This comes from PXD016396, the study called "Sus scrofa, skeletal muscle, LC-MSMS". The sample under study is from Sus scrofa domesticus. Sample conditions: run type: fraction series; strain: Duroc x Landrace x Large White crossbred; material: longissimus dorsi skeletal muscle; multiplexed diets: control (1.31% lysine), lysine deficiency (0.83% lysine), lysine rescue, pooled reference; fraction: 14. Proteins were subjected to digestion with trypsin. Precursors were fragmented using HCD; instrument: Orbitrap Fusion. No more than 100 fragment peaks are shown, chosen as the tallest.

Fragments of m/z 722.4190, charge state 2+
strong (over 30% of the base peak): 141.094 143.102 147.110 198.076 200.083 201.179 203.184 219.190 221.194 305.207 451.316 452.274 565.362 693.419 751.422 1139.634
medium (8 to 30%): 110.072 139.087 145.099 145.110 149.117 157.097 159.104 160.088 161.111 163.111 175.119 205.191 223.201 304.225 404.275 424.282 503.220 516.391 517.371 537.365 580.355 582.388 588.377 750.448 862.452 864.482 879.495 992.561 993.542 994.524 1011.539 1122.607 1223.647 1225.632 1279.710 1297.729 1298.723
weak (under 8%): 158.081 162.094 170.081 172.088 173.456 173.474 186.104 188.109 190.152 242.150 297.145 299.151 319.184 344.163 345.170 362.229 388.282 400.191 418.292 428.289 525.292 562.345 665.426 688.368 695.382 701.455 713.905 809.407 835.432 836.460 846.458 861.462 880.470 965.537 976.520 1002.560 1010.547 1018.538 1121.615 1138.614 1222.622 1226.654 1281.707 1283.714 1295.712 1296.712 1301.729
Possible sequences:
* (itraq8)-FLQGNEK(itraq8), probability 98%
PTMs: an iTRAQ 8-plex tag on the N-terminus and an iTRAQ 8-plex tag on K7
Formula: C51[13C]14H106N16[15N]2O18
Calculated mass: 1442.8343 Da
Share of listed intensity explained: 26%
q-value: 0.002
Residues the ladder does not order: none
Explained peaks: a1 at 424.282, y1 at 451.316, b1 at 452.274, a2 at 537.365, y2-18 at 562.345, b2 at 565.362, y2 at 580.355, a3 at 665.426, b3 at 693.419, p-17(2+) at 713.905, b4 at 750.448, y4 at 751.422, y5-18 at 861.462, y5-17 at 862.452, b5 at 864.482, y6 at 992.561